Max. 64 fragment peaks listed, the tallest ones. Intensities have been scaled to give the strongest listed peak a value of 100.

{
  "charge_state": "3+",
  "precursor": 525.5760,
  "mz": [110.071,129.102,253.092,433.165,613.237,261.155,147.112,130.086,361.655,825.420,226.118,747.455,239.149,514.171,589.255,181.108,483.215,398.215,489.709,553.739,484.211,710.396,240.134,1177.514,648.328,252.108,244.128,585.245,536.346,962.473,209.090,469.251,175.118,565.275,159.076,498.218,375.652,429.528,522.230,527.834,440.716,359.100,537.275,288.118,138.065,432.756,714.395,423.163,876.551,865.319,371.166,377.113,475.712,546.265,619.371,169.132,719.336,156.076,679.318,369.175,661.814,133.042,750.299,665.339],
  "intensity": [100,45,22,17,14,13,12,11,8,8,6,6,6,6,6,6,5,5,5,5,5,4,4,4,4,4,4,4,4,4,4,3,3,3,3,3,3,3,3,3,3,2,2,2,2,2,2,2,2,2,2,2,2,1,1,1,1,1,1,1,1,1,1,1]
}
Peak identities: y(1) +K = 147.11 | y(2) +N = 261.16 | y(3) +H = 398.22 | y(4) +A = 469.25 | y(6) +LQ = 710.40 | y(7) +D = 825.42 | y(8) +H = 962.47 | y(11)²⁺ +TC(cam)V = 661.81 | y(12)²⁺ +D = 719.34 | b(2) +HD = 253.09 | b(4) +TC(cam) = 514.17 | b(5) +V = 613.24 | b(6) +H = 750.30 | b(6)²⁺ = 375.65 | b(7) +D = 865.32 | b(7)²⁺ = 433.17 | b(8)²⁺ +L = 489.71 | b(9)²⁺ +Q = 553.74 | b(10) +A = 1177.51 | b(10)²⁺ = 589.26 | y(1)-H2O = 129.10 | y(1)-NH3 = 130.09 | y(2)-NH3 = 244.13 | a(5) = 585.25 | internal HN = 252.11 | internal DTC(cam)-H2O = 359.10 | internal DTC(cam) = 377.11 | internal TC(cam)VH = 498.22 | imm(H) = 110.07 | imm(C(cam)) = 133.04
What it could be:
- HDTC(cam)VHDLQAHNK	near certain
Calculated mass: 1573.7056 Da | Cleavages seen: 11 of 12 | Order not shown by the fragments: T3-C4

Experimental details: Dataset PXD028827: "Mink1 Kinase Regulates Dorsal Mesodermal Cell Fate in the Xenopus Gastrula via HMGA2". The sample was obtained from Xenopus tropicalis. Conditions of this sample: material: whole embryo lysate, soluble fraction; genotype: mink1 crispant; treatment: Cas9 with mink1 sgRNA injection; time: stage 12. Instrument | LTQ Orbitrap Elite.